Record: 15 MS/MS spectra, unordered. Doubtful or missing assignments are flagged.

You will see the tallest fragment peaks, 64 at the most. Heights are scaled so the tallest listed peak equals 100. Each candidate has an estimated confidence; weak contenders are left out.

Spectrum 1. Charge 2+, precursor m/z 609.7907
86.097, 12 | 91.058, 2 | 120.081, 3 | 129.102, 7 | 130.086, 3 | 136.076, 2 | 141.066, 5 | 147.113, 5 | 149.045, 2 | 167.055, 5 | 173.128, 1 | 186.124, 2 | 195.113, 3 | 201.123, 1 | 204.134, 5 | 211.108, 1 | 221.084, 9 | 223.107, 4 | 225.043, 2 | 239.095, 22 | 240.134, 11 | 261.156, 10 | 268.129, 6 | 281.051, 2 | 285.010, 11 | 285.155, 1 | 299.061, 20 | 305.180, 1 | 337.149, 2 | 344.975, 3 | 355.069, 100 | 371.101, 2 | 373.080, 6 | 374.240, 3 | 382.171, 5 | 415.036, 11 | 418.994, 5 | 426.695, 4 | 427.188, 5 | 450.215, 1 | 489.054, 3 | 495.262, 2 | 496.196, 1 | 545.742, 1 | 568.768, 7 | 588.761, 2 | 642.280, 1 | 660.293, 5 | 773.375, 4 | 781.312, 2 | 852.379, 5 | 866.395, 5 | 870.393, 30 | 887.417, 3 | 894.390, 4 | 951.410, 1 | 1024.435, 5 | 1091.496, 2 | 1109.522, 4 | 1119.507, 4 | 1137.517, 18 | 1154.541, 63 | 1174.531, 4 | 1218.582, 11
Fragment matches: none
Candidates, best first: no confident match
Observed mass: 1217.567 Da

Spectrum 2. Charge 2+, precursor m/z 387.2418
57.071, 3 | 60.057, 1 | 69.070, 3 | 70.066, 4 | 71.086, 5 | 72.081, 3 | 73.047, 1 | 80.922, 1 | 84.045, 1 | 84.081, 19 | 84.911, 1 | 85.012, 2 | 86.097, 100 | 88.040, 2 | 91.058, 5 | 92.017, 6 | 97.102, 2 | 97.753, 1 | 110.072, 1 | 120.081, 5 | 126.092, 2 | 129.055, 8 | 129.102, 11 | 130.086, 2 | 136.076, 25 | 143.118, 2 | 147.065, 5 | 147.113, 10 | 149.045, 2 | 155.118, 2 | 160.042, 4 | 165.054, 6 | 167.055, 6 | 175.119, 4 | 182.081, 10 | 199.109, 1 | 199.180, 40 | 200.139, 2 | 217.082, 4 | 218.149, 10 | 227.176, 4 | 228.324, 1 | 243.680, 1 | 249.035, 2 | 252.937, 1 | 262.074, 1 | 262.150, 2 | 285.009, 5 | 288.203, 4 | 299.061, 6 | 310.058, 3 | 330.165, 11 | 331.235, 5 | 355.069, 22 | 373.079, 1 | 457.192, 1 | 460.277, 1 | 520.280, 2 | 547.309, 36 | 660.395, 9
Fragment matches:
ion	m/z
Imm-E-H2O	84.045
Imm-K-NH3	84.081
Imm-L/I	86.097
y1-H2O	129.102
y1-NH3	130.086
y1	147.113
a2	199.180
y2-H2O	200.139
internal SE	217.082
y2	218.149
b2	227.176
internal ISE	330.165
y3	331.235
y4	460.277
y5	547.309
y6	660.395
Candidates, best first: {"LISELAK": 0.95}
Bonds covered: 6 of 6 | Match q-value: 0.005 | Observed mass: 772.469 Da

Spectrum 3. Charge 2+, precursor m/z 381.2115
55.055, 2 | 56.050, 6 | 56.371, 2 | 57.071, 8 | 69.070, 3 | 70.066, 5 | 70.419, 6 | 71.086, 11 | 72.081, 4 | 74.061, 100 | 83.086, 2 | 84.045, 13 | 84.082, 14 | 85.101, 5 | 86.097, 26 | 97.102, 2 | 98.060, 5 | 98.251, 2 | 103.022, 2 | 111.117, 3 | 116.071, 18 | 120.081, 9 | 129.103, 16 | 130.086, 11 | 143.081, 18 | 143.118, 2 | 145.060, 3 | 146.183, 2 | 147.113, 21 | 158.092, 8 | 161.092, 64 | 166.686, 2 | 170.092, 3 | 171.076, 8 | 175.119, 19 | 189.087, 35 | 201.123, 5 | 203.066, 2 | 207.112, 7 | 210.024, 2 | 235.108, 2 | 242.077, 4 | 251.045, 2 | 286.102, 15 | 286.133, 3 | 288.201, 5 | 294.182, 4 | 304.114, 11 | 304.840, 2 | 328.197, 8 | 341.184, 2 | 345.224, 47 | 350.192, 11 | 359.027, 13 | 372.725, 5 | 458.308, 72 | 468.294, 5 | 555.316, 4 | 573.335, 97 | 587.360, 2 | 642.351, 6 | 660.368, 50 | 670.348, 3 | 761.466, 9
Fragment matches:
ion	m/z
a1	74.061
Imm-L/I	86.097
y1-NH3	158.092
a2	161.092
b2-H2O	171.076
y1	175.119
b2	189.087
internal SD	203.066
b3-H2O	286.102
y2	288.201
b3	304.114
y3-NH3	328.197
y3	345.224
y4	458.308
y5	573.335
y6-H2O	642.351
y6	660.368
Candidates, best first: {"TSDLGLR": 0.95}
Bonds covered: 6 of 6 | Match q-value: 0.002 | Species: Flavobacterium johnsoniae | Observed mass: 760.408 Da

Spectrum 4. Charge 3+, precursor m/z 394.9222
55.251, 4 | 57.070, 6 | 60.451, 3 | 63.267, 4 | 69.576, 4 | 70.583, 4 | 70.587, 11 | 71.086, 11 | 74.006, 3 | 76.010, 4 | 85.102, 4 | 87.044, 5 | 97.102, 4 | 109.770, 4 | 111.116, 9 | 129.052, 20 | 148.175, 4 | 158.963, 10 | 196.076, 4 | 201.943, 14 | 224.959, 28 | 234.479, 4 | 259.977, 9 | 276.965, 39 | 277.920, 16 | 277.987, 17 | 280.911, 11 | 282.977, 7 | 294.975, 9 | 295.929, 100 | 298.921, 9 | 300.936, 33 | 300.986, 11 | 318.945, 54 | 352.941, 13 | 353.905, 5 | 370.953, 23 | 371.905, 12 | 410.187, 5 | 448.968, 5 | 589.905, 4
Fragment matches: none
Candidates, best first: no reliable match
Observed mass: 1181.745 Da

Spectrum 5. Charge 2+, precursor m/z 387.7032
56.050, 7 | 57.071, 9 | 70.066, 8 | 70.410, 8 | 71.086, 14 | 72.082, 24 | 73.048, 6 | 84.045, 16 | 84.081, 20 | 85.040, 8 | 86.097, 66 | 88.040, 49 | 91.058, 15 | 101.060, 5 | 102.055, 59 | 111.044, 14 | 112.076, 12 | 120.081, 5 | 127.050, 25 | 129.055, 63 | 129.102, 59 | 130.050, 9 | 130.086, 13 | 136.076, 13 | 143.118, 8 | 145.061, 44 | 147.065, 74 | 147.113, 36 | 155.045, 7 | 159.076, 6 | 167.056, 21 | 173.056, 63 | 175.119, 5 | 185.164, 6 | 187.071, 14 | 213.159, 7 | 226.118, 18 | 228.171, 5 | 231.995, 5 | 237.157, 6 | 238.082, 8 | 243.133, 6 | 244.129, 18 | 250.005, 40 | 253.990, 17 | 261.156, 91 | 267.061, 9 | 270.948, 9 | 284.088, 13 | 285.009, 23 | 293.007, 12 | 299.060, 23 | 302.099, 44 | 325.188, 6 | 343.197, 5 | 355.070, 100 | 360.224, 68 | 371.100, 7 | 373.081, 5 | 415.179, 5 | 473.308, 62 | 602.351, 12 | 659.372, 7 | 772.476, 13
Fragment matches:
ion	m/z
Imm-V	72.082
Imm-E-H2O	84.045
Imm-K-NH3	84.081
Imm-L/I	86.097
a1	88.040
Imm-E	102.055
y1-H2O	129.102
y1-NH3	130.086
a2	145.061
y1	147.113
b2-H2O	155.045
internal GE-CO	159.076
b2	173.056
internal IV-CO	185.164
internal GE	187.071
internal IV	213.159
y4^2+	237.157
internal EI	243.133
y2-NH3	244.129
y2	261.156
b3-H2O	284.088
b3	302.099
y3-NH3	343.197
y3	360.224
b4	415.179
y4	473.308
y5	602.351
y6	659.372
Candidates, best first: {"DGEIVNK": 0.95}
Bonds covered: 6 of 6 | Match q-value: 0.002 | Observed mass: 773.392 Da

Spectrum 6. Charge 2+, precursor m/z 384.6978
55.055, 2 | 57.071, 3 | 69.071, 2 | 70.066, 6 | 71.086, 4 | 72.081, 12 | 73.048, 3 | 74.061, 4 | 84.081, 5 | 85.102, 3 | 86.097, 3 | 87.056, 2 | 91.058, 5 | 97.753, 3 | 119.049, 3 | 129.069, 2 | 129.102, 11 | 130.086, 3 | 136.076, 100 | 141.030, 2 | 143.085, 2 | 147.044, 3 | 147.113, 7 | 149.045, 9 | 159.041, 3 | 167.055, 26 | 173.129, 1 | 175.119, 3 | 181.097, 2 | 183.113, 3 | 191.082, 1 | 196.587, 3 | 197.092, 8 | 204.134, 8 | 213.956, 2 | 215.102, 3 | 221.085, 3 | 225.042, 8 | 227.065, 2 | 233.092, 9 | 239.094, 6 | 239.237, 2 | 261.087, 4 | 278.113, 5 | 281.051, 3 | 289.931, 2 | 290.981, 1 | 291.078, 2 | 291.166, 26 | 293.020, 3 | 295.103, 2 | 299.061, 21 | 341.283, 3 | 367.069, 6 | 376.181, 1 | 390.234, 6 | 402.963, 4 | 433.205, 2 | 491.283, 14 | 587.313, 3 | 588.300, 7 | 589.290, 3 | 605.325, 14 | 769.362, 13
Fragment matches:
ion	m/z
Imm-V	72.081
Imm-T	74.061
Imm-K-NH3	84.081
Imm-N	87.056
y1-H2O	129.102
y1-NH3	130.086
Imm-Y	136.076
y1	147.113
y2	204.134
b2-NH3	261.087
b2	278.113
y3	291.166
p-NH3^2+	376.181
y4	390.234
y5	491.283
y6-H2O	587.313
y6-NH3	588.300
y6	605.325
Candidates, best first: {"YNTVSGK": 0.98}
Bonds covered: 6 of 6 | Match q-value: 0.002 | Species: Flavobacterium johnsoniae | Observed mass: 767.381 Da

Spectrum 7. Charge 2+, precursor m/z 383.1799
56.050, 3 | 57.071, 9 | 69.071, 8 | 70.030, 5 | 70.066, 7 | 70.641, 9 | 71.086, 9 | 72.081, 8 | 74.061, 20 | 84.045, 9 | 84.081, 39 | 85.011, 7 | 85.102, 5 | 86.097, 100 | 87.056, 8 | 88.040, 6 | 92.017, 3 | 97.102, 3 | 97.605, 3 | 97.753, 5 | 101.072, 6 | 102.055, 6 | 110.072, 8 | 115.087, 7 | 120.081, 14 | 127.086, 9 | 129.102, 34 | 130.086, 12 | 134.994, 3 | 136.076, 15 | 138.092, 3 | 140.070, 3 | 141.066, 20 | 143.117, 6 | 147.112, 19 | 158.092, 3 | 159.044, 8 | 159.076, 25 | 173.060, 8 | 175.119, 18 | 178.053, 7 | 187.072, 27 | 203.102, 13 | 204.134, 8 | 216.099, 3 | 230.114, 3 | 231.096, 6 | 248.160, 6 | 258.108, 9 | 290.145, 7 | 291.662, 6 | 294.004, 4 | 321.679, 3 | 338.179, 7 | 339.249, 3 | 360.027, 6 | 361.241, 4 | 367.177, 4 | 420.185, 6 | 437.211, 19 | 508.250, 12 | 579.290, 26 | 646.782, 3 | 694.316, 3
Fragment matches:
ion	m/z
Imm-D	88.040
Imm-F	120.081
y1-NH3	158.092
a2	159.076
y1	175.119
b2	187.072
a3	230.114
b3	258.108
y2	290.145
y3-NH3	420.185
y3	437.211
y4	508.250
y5	579.290
y6	694.316
Candidates, best first: {"ADAAFDR": 0.95}
Bonds covered: 6 of 6 | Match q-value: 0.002 | Species: Flavobacterium johnsoniae | Observed mass: 764.345 Da

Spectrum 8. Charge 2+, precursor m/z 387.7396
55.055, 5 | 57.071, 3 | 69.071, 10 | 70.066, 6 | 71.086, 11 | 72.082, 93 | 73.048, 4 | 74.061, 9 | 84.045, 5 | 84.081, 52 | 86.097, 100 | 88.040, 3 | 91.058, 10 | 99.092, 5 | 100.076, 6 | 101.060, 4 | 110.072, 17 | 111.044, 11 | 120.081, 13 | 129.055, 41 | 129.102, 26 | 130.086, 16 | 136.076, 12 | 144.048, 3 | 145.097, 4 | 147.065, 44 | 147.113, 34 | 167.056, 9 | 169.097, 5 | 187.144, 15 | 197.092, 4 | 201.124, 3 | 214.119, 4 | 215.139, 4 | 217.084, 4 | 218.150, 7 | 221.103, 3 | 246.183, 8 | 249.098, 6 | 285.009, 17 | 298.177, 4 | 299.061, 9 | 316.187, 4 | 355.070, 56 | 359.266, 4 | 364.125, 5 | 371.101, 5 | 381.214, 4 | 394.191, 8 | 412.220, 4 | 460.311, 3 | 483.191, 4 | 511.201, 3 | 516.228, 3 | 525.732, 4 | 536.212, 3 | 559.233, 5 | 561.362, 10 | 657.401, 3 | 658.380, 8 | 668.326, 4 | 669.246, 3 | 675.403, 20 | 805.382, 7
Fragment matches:
ion	m/z
Imm-V	72.082
Imm-T	74.061
Imm-K-NH3	84.081
Imm-L/I	86.097
y1-H2O	129.102
y1-NH3	130.086
y1	147.113
b2-NH3	197.092
b2	214.119
y2	246.183
internal TTL-H2O	298.177
internal TTL	316.187
y3	359.266
y4	460.311
y5	561.362
y6-H2O	657.401
y6-NH3	658.380
y6	675.403
Candidates, best first: {"VNTTLVK": 0.95}
Bonds covered: 6 of 6 | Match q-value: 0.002 | Observed mass: 773.465 Da

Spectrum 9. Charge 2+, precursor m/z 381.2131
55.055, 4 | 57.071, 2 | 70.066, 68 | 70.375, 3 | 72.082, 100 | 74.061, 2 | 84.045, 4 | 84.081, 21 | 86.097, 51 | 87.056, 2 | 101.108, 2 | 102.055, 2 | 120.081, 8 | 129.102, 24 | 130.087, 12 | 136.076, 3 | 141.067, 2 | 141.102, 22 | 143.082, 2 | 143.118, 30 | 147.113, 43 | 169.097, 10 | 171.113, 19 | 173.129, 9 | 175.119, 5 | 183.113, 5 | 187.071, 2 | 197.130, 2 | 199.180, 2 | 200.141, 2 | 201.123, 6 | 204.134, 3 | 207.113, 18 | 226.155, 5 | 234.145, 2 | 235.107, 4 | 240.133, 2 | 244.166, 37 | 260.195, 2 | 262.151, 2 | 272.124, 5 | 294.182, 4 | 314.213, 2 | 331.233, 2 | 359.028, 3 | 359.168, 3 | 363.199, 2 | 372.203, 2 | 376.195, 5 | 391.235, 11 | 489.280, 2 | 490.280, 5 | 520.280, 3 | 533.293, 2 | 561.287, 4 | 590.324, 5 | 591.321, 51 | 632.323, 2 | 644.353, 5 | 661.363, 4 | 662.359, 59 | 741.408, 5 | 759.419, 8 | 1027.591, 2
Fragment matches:
ion	m/z
Imm-P	70.066
Imm-V	72.082
Imm-E-H2O	84.045
Imm-K-NH3	84.081
Imm-K	101.108
Imm-E	102.055
Imm-F	120.081
y1-H2O	129.102
y1-NH3	130.087
internal AA	143.082
a2	143.118
y1	147.113
b2	171.113
y2-H2O	226.155
y2	244.166
internal AAE	272.124
p-H2O^2+	372.203
y3	391.235
y4	520.280
y5	591.321
y6-H2O	644.353
y6	662.359
Candidates, best first: {"VAAEFPK": 0.95}
Bonds covered: 6 of 6 | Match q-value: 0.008 | Observed mass: 760.412 Da

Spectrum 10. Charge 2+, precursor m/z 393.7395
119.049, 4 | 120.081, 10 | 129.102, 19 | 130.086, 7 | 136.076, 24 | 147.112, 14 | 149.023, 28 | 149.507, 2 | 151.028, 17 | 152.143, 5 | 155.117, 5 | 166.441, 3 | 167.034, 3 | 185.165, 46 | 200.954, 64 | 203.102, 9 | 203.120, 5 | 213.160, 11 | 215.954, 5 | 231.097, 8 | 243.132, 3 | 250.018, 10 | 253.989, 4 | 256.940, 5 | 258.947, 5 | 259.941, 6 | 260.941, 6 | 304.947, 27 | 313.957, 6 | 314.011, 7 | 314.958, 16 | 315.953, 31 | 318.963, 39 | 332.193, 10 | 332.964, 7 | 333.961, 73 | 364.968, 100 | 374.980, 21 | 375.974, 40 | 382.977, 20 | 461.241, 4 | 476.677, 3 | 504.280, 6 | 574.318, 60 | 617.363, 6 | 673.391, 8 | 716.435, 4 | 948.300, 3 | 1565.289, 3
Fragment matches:
ion	m/z
y1-H2O	129.102
y1-NH3	130.086
y1	147.112
a2	185.165
b2	213.160
y3	332.193
y4	461.241
y5	574.318
y6	673.391
Candidates, best first: {"LVLEANK": 0.85}
Bonds covered: 5 of 6 | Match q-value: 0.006 | Observed mass: 785.464 Da

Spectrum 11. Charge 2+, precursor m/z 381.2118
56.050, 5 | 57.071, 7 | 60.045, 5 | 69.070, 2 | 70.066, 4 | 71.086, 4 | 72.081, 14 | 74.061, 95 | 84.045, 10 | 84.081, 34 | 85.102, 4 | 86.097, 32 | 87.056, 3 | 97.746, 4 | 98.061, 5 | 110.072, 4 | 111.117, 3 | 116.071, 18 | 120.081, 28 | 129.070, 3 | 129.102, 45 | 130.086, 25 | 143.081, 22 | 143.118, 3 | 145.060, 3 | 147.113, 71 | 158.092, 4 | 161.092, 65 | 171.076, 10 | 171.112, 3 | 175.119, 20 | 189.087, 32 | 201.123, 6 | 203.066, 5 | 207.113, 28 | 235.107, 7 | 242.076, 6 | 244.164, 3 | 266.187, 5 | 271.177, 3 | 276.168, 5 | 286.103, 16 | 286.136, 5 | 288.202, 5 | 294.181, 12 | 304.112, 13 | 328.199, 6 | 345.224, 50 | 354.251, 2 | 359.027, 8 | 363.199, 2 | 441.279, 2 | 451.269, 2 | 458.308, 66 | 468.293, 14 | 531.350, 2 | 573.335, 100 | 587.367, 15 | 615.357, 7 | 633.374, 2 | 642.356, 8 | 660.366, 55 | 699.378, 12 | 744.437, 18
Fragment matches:
ion	m/z
Imm-S	60.045
a1	74.061
Imm-L/I	86.097
internal LG-CO	143.118
y1-NH3	158.092
a2	161.092
b2-H2O	171.076
internal LG	171.112
y1	175.119
b2	189.087
internal SD	203.066
y2-NH3	271.177
b3-H2O	286.103
y2	288.202
b3	304.112
y3-NH3	328.199
y3	345.224
y4-NH3	441.279
y4	458.308
y5	573.335
y6-H2O	642.356
y6	660.366
Candidates, best first: {"TSDLGLR": 0.98}
Bonds covered: 6 of 6 | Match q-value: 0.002 | Species: Flavobacterium johnsoniae | Observed mass: 760.409 Da

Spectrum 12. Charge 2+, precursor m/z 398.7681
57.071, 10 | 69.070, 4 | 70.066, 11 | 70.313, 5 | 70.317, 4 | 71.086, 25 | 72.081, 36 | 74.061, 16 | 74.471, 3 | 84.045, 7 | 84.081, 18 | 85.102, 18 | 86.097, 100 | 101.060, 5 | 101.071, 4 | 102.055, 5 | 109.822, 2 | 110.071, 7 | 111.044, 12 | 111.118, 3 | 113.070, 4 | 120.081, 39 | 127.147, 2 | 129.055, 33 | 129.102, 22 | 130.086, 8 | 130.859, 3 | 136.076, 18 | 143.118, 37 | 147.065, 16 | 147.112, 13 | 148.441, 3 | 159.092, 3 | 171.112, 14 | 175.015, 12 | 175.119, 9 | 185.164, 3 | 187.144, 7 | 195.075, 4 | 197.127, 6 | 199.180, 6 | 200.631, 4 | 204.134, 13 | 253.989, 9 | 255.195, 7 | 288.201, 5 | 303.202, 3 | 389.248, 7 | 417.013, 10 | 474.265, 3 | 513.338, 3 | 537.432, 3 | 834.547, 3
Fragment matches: none
Candidates, best first: none found
Observed mass: 795.522 Da

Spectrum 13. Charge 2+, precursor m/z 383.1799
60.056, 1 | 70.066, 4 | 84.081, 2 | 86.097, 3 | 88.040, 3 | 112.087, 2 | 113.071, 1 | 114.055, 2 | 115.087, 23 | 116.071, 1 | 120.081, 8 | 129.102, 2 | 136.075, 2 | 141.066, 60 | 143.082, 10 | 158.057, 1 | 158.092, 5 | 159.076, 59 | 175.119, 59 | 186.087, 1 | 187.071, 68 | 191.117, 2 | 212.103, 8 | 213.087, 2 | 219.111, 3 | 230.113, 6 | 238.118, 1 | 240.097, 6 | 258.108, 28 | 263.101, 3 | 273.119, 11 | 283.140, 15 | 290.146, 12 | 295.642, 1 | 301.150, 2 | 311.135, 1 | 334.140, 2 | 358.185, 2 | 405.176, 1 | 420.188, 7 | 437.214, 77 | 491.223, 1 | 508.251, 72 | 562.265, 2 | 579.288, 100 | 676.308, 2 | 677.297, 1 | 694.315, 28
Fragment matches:
ion	m/z
Imm-D	88.040
Imm-R-NH3	112.087
internal AA-CO	115.087
Imm-F	120.081
internal AA	143.082
y1-NH3	158.092
a2	159.076
y1	175.119
b2	187.071
internal AF-CO	191.117
internal AF	219.111
a3	230.113
b3-H2O	240.097
b3	258.108
internal FD	263.101
y2-NH3	273.119
y2	290.146
b4-H2O	311.135
internal AFD	334.140
internal DAAF	405.176
y3-NH3	420.188
y3	437.214
y4-NH3	491.223
y4	508.251
y5-NH3	562.265
y5	579.288
y6-H2O	676.308
y6	694.315
Candidates, best first: {"ADAAFDR": 0.98}
Bonds covered: 6 of 6 | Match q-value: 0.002 | Species: Flavobacterium johnsoniae | Observed mass: 764.345 Da

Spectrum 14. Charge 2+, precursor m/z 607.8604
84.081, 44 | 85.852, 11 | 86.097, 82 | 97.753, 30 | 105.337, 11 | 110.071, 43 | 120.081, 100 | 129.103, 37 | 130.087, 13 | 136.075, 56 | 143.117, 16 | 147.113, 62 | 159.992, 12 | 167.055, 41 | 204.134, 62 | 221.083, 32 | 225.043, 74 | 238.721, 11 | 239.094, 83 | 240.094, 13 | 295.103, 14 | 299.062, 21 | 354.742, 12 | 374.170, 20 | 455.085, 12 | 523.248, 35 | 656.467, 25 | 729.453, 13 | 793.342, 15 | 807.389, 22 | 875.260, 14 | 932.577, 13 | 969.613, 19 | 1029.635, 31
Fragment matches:
ion	m/z
Imm-K-NH3	84.081
Imm-L/I	86.097
Imm-F	120.081
y1-H2O	129.103
y1-NH3	130.087
y1	147.113
y2	204.134
internal PFE	374.170
y6	656.467
y8	932.577
y9	1029.635
Candidates, best first: {"AGGPFELIIIGK": 0.90}
Bonds covered: 5 of 11 | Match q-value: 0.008 | Observed mass: 1213.706 Da

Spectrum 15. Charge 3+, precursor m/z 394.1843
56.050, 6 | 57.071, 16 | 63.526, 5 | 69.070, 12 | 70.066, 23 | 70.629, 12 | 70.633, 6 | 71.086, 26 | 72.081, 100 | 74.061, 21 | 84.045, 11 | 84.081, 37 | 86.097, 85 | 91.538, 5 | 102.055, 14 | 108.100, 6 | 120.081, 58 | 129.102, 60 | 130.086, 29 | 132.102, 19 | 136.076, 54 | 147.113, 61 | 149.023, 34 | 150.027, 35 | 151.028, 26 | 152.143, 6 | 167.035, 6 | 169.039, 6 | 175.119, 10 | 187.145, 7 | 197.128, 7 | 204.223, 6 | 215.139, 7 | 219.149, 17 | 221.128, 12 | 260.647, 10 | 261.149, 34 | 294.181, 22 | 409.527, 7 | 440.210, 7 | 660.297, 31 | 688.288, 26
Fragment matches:
ion	m/z
y1^2+	74.061
Imm-K-NH3	84.081
Imm-F	120.081
y1-H2O	129.102
y1-NH3	130.086
y1	147.113
y3^2+	221.128
y2	294.181
Candidates, best first: {"TDRDHDFFK": 0.50}
Observed mass: 1179.531 Da

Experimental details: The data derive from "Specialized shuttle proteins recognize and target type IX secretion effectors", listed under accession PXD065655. The biological source of the sample is Flavobacterium johnsoniae. Peptides were generated by digestion with trypsin. The instrument was Q Exactive Plus. Peaks come from MaxQuant's processed lists, in which most multiply charged fragments are given as 1+.